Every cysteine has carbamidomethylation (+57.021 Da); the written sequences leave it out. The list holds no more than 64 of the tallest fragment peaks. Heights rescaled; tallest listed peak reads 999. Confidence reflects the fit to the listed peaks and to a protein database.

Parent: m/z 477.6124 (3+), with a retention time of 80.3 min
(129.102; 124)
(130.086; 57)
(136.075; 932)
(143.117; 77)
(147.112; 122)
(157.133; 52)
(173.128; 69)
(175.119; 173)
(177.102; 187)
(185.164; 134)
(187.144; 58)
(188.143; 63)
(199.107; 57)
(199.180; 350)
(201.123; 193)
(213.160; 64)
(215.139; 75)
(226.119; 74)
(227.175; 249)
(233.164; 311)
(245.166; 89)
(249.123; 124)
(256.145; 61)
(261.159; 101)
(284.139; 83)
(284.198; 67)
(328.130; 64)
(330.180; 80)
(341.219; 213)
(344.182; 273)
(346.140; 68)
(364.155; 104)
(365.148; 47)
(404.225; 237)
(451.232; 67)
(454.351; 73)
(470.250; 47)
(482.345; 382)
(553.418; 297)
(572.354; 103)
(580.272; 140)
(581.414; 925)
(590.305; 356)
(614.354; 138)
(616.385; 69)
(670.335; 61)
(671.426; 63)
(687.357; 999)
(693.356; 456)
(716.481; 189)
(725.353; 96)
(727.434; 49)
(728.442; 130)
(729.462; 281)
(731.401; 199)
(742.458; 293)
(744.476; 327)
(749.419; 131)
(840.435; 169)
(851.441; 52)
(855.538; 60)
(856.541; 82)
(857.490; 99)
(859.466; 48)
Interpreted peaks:
175.12 → y1
404.23 → y3
590.31 → y4
687.36 → y5
344.18 → y5++
482.35 → b4
581.41 → b5
744.48 → b6
670.34 → y5-NH3
233.16 → b4-NH3++
454.35 → a4
553.42 → a5
716.48 → a6
185.16 → int. LV-CO
199.18 → int. LL-CO
213.16 → int. LV
227.18 → int. LL
256.15 → int. PW-CO
284.14 → int. PW
136.08 → Imm-Y
Peptide call: RLLVVYPWTQR
Confidence: 0.99
Mods: none
Error: -2.8 ppm
Matched intensity: 57%
Cleavages seen: 6 of 10
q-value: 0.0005
Neutral mass: 1429.815 Da

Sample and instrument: Source organism: Homo sapiens. Sample conditions: material: retinal pigment epithelium, organelle-enriched fraction; clinical group: early AMD (Minnesota Grading System stage 2). The proteins underwent trypsin digestion. Recorded on Orbitrap Fusion Lumos.